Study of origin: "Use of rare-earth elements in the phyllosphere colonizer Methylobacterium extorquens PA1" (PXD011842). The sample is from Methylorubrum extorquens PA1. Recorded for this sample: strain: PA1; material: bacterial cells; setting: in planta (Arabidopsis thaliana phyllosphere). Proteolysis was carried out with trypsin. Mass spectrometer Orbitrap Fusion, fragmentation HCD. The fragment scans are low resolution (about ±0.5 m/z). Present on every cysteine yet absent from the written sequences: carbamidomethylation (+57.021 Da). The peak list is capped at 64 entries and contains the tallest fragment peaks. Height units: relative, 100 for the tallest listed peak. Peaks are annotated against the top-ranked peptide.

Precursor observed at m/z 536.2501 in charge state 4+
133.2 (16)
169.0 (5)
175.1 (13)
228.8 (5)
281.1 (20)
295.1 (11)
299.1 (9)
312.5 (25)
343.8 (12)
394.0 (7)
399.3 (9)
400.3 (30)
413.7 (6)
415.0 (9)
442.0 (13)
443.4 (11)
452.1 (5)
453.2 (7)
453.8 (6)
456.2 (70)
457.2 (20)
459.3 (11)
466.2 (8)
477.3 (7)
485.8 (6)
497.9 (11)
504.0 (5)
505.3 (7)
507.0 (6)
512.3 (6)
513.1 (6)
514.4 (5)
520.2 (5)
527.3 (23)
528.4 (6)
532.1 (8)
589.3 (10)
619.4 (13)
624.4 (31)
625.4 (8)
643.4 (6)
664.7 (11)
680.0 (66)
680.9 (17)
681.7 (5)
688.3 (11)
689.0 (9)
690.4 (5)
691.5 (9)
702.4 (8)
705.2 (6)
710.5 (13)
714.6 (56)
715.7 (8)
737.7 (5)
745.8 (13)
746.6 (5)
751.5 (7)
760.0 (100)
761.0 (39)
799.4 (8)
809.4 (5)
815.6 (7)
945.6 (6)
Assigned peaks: 175.1 = y1, 399.3 = y3, 456.2 = y4, 228.8 = y4++, 527.3 = y5, 624.4 = y6, 400.3 = y10+++, 664.7 = y11++, 443.4 = y11+++, 589.3 = b5, 343.8 = b6++, 680.0 = b11++, 760.0 = b12++, 799.4 = b13-H2O++, 295.1 = y2-NH3 or b5++, 532.1 = precursor-H2O++++, 457.2 = y4 M+1, 528.4 = y5 M+1, 625.4 = y6 M+1
Putative peptide: VARDFPEEREECPAGSHR (very high, 99%)
Elemental formula: C88H136N30O31S | Theoretical neutral mass: 2140.9708 Da | Intensity explained: 49% | Backbone bonds with an ion: 10 of 17 | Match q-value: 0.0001 | Protein's organism: Methylorubrum extorquens